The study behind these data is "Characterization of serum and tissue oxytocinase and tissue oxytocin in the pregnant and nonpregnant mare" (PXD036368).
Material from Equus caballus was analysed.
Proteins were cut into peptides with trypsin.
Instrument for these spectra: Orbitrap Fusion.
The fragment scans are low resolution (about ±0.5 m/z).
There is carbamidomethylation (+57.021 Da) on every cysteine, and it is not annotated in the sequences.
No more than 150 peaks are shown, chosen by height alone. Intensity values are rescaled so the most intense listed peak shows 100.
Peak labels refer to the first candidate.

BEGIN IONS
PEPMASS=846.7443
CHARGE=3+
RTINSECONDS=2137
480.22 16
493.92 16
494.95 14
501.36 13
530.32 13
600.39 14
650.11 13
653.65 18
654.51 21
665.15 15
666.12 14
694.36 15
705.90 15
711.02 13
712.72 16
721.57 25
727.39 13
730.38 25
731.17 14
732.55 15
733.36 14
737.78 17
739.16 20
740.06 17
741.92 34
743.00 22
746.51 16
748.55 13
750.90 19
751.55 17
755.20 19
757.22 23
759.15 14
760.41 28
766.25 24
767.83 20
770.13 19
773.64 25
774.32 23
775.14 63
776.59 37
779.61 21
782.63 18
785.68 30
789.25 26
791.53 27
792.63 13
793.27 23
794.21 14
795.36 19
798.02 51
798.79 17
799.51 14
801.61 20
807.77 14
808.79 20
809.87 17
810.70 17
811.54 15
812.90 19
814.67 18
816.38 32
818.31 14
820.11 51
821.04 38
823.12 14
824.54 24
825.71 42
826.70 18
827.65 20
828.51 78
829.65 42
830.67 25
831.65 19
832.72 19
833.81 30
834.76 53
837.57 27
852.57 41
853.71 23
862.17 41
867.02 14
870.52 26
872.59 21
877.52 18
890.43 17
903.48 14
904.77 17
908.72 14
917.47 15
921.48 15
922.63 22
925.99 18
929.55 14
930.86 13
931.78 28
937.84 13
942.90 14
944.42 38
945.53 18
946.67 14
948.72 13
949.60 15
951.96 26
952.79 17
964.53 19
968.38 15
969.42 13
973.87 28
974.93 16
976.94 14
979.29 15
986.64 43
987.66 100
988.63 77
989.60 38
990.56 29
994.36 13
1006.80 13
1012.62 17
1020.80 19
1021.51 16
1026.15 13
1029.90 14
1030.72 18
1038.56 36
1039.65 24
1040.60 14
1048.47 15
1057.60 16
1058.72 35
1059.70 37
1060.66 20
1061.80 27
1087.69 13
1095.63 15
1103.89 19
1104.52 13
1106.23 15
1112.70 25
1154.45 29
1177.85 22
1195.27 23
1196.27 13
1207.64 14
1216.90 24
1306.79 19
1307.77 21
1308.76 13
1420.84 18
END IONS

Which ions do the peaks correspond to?
m/z 480.22: y4
m/z 694.36: y6
m/z 795.36: y7
m/z 852.57: y8
m/z 1038.56: y9
m/z 705.90: y12^2
m/z 798.02: y14^2
m/z 862.17: y15^2
m/z 925.99: y16^2
m/z 1177.85: y20^2
m/z 816.38: b7
m/z 944.42: b8
m/z 750.90: b13^2
m/z 872.59: b15^2
m/z 1087.69: b19^2
m/z 853.71: y8 iso1
m/z 945.53: b8 iso1
m/z 1039.65: y9 iso1

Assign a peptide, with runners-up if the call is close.
  ALFQDLQKPSQDEWGTTLDAM(ox)K (prob. 99%)

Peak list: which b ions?
b7, b8, b13, b15 and b19.

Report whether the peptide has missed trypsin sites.
Zero missed sites.